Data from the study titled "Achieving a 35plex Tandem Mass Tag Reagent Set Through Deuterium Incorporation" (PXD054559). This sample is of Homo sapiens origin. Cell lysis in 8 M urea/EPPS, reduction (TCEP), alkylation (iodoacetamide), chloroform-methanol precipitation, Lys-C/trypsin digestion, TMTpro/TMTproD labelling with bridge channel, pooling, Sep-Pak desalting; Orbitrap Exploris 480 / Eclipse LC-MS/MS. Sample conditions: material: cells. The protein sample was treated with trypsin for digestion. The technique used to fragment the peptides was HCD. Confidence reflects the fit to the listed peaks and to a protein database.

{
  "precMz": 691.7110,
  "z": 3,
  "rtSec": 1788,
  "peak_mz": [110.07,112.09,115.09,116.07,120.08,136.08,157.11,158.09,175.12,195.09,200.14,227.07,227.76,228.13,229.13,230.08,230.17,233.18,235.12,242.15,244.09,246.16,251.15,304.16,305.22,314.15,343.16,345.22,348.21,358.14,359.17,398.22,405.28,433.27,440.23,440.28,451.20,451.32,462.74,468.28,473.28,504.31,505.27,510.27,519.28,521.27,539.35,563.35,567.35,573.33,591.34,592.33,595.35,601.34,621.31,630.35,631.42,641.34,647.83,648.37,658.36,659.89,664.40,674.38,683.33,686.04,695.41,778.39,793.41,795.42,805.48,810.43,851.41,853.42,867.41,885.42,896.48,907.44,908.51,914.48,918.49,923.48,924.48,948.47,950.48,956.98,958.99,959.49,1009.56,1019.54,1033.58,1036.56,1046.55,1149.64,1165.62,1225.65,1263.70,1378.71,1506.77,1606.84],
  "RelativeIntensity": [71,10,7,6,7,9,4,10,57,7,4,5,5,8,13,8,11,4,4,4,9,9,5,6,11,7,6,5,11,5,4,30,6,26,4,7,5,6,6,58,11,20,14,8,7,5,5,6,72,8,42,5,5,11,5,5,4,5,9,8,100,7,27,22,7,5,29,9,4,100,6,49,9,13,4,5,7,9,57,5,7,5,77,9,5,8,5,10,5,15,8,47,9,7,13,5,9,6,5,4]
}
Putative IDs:
1. [+304.2071]-YVQDNIQLHGQQVAR 0.99
Modified residues: a TMTpro tag on the N-terminus; Formula: C84[13C]7H146N26[15N]2O27; Monoisotopic mass: 2072.1088 Da; Error: +1.2 ppm; Matched intensity: 70%; Bond coverage: 14 of 14; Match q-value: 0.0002; Protein match: Methionine synthase reductase (MTRR, Q9UBK8); Residues: 624-638; Neutral mass: 2072.111 Da; Order not shown by the fragments: none
Peak annotations: 110.07 imm H, 112.09 imm R-NH3, 136.08 imm Y, 157.11 y1-H2O+, 158.09 y1-NH3+, 175.12 y1+, 195.09 HG internal, 200.14 VQ-CO internal, 228.13 VQ internal, 229.13 y2-NH3+, 230.08 DN internal, 242.15 IQ internal, 244.09 QD internal, 246.16 y2+, 251.15 LH internal, 305.22 tag ion, 314.15 GQQ internal, 343.16 VQD internal, 345.22 y3+, 358.14 QDN internal, 398.22 y7++, 440.28 a1+, 451.20 HGQQ internal, 468.28 b1+, 473.28 y4+, 510.27 y9-NH3++, 539.35 a2+, 567.35 b2+, 601.34 y5+, 641.34 y6-NH3+, 658.36 y6+, 686.04 precursor-NH3+++, 695.41 b3+, 778.39 y7-NH3+, 793.41 b4-NH3+, 795.42 y7+, 810.43 b4+, 896.48 a5+, 907.44 b5-NH3+, 908.51 y8+, 914.48 b13++, 924.48 b5+, 1019.54 b6-H2O+, 1036.56 y9+, 1149.64 y10+, 1165.62 b7+, 1263.70 y11+, 1378.71 y12+, 1506.77 y13+